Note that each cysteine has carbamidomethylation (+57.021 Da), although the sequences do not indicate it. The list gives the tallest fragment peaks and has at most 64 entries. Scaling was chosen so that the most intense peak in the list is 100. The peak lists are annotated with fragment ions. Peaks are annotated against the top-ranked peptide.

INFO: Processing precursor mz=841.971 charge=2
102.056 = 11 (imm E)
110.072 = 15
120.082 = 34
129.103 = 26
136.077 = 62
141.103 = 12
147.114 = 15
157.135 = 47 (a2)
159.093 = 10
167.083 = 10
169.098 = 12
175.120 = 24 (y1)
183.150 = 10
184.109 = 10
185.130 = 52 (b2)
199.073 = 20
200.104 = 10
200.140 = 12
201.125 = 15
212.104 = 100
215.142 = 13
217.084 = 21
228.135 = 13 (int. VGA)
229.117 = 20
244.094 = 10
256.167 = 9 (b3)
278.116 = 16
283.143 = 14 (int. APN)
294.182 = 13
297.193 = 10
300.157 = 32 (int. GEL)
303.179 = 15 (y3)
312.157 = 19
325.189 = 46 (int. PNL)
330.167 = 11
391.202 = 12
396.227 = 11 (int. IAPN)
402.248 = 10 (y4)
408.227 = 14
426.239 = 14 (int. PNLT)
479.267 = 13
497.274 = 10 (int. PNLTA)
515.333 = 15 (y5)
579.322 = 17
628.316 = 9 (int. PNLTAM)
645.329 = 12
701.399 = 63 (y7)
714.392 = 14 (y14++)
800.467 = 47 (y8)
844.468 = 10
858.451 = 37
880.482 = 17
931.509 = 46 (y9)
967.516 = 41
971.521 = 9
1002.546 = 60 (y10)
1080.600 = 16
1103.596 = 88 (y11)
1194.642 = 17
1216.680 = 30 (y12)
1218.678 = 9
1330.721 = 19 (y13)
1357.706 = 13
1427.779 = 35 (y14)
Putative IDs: {"AIAPNLTAMVGELVGAR": 0.99}
PTMs: none
Theoretical neutral mass: 1681.9185 Da
Intensity explained: 50%
Backbone bonds with an ion: 13 of 16
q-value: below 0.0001
Protein: Nucleolar protein 58 (NOP58, Q59S06)
Position in protein: 282-298
Protein's organism: Candida albicans
Residues the ladder does not order: A1-I2, G11-E12, G15-A16

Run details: The origin of the sample is Candida albicans. Experimental condition: material: isolated mitochondria; extract: FASP trypsin digest. Digestion protease: trypsin. Instrument: LTQ Orbitrap Elite; fragmentation: HCD.